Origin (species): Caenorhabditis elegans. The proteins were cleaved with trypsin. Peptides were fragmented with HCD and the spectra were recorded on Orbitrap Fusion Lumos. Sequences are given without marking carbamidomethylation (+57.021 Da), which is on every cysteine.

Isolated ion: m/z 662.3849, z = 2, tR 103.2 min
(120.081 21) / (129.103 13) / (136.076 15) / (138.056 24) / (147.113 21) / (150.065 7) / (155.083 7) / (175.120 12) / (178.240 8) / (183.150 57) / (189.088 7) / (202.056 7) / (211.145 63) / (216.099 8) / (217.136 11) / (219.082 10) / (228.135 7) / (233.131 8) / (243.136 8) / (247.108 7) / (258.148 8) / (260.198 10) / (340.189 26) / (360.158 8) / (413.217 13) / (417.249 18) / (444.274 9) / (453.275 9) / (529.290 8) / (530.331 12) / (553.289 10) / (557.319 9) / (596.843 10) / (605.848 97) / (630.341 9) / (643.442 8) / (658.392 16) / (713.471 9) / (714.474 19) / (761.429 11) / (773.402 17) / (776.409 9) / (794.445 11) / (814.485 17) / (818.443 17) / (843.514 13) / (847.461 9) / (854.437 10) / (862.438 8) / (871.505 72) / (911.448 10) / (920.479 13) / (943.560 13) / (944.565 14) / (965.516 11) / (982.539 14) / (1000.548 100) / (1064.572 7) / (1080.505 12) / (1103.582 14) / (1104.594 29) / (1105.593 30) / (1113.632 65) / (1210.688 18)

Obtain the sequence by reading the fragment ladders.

The uncharged mass of the precursor at m/z 662.3849 (2+) is 1322.755 Da.

y ladder as read from the C-terminus, with water plus a proton (19.018) as the base:
y1 147.113: +128.095 = K
y 417.249: +270.136 = tentatively N + R, order unknown
y 530.331: +113.082 = L/I
y 658.392: +128.061 = Q
y 814.485: +156.093 = tentatively R, or G + V, order unknown
y 871.505: +57.020 = G
y 1000.548: +129.043 = E
y 1113.632: +113.084 = L/I
y 1210.688: +97.056 = P
What remains between the final y ion and the whole peptide (MH+)? 113.07 = L/I

b fragments, read from the N-terminus, starting with one proton (1.007):
b2 211.145: +210.138 = tentatively L/I + P, order unknown
b4 453.275: +242.130 = tentatively E + L/I, or K + N, order unknown
b 794.445: +341.170 = unidentified residues

Combined: LPLEG[156.093]QL[270.136]K. These steps give only the mass of each gap. Read L as L or I.

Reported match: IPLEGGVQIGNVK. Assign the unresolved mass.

The gap of 156.093 is GV, calculated 156.090.
The gap of 270.136 is GNV, calculated 270.133.
Calculated mass 1322.756 Da; observed 1322.755 Da.

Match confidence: 0.99
Annotated peaks:
  147.113 y(1) +K
  417.249 y(4) +GNV
  530.331 y(5) +I
  658.392 y(6) +Q
  814.485 y(8) +GV
  871.505 y(9) +G
  1000.548 y(10) +E
  1113.632 y(11) +L
  557.319 y(11)++
  1210.688 y(12) +P
  605.848 y(12)++
  211.145 b(2) +IP
  453.275 b(4) +LE
  794.445 b(8)
  129.103 y(1)-H2O
  982.539 y(10)-H2O
  596.843 y(12)-H2O++
  183.150 a(2)
  228.135 internal-VQ
  243.136 internal-LE
  340.189 internal-PLE
  413.217 internal-QIGN